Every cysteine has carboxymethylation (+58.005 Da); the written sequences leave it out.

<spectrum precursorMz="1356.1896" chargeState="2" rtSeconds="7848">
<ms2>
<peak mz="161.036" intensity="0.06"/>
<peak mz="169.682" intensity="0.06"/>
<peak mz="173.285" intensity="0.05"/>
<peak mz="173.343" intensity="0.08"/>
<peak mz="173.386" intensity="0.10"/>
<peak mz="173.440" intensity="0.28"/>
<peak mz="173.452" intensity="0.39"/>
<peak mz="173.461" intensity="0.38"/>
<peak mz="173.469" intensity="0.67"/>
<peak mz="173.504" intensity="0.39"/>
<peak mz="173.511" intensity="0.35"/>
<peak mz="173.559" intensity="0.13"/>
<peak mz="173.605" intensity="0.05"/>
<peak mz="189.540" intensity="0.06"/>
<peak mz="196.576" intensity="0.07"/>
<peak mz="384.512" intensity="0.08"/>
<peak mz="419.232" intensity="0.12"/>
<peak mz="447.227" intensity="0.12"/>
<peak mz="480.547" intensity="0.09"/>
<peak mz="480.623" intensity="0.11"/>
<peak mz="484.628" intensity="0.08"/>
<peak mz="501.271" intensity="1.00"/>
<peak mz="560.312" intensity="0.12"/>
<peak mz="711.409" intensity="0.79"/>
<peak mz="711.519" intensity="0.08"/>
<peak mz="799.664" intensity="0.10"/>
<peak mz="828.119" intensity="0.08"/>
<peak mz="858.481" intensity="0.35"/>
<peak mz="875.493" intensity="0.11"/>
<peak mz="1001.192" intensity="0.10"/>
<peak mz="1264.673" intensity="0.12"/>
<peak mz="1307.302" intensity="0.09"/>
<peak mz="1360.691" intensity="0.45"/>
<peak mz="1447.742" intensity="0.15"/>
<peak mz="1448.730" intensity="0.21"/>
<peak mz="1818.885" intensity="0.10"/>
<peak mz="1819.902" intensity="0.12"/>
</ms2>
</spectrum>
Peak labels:
501.27 y5
711.41 y7
858.48 y8
1360.69 y12
1447.74 y13
1818.89 y17
447.23 b4
560.31 b5
1264.67 b12
1448.73 b14
419.23 a4
1819.90 y17 M+1
Possible sequences:
1. LEGFLLGYGSNLSPNQYFPLPAEGK, highly likely
PTMs: none | Formula: C127H187N29O37 | Calculated monoisotopic mass: 2710.3643 Da | Precursor mass error: +0.1 ppm | Observed mass: 2710.365 Da

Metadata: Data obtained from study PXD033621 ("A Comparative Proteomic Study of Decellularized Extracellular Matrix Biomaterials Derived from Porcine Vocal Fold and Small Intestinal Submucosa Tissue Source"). The sample comes from Sus scrofa. Enzymatic digestion was performed using trypsin. MS instrument: Orbitrap Fusion.